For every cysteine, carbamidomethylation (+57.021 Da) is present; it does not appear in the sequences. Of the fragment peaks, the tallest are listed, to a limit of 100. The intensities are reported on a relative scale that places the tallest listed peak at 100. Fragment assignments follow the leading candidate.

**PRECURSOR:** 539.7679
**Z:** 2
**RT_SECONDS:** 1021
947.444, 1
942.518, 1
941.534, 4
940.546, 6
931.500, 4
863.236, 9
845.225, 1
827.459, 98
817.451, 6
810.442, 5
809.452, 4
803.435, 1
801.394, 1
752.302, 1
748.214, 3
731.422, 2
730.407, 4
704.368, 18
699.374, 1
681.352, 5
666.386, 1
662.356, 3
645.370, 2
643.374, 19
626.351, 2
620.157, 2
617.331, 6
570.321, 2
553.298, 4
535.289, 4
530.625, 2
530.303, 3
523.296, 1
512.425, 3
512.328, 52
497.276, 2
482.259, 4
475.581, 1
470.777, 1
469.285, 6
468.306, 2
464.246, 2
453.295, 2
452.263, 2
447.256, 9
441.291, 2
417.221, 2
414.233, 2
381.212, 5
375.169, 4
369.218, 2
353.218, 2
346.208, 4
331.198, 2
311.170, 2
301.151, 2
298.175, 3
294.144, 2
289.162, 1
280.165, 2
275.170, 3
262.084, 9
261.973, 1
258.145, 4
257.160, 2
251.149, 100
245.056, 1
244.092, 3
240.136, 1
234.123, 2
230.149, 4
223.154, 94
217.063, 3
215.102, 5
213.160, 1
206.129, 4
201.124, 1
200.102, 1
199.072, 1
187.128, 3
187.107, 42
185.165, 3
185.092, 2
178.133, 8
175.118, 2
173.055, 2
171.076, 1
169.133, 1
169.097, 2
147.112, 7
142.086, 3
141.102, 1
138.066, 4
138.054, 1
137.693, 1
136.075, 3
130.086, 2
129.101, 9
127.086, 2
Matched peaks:
y1: 175.118
y2: 289.162
y3: 417.221
y4: 530.303
y5: 617.331
y6: 704.368
y7: 817.451
y8: 931.500
b2: 262.084
b3: 375.169
b2-NH3: 245.056
b3-CH4SO: 311.170
Peptide candidates: {"M[Oxidation]NLSSIQNR": 0.90}
Elemental formula: C42H75N15O16S
Calculated mass: 1077.5237 Da
Mass error: -2.3 ppm
Bonds covered: 8 of 8
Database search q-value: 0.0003
Source protein: ADP-ribosylation factor-like protein 8B (arl-8, G5EDC6)
Residues: 147-155
Residues whose order the peaks leave open: none

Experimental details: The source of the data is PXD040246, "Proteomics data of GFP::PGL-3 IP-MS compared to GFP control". Sample organism: Caenorhabditis elegans. Conditions of this sample: material: embryos; treatment: heat stress (26 °C); extract: GFP-Trap immunoprecipitation. Digested with trypsin. Data were collected with HCD fragmentation on Orbitrap Exploris 480.